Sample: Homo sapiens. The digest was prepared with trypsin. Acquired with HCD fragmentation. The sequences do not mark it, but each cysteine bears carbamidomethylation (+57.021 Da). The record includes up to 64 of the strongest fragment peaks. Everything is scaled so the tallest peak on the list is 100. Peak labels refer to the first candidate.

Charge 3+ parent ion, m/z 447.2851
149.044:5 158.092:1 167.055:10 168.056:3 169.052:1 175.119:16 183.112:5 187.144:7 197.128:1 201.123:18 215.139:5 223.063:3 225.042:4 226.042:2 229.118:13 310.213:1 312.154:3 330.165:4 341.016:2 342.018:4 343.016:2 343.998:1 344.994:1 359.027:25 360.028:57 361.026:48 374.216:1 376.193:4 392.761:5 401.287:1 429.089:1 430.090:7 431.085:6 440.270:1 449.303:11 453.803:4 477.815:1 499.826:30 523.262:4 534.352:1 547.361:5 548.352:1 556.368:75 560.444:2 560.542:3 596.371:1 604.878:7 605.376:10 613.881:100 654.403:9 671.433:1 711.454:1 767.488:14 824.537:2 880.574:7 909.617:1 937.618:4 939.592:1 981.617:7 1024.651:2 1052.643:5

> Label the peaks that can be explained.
{"y10^2": 613.881, "y9^2": 556.368, "y8^2": 499.826, "a2": 201.123, "y1": 175.119, "y6-NH3": 767.488, "b2": 229.118, "y7^2": 449.303, "y10-H2O^2 iso1": 605.376, "y5-NH3": 654.403, "y10-H2O^2": 604.878, "y7-NH3": 880.574, "internal LT-CO": 187.144, "y8-NH3": 981.617, "internal LT": 215.139, "b9": 1052.643, "y6^2": 392.761, "y9-H2O^2": 547.361, "internal DLT": 330.165, "internal DLT-H2O": 312.154, "a9": 1024.651, "internal LT-H2O": 197.128, "y1-NH3": 158.092, "y5": 671.433, "y3": 401.287}

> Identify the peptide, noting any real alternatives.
{"IDLTLLNRLLR": "confident"}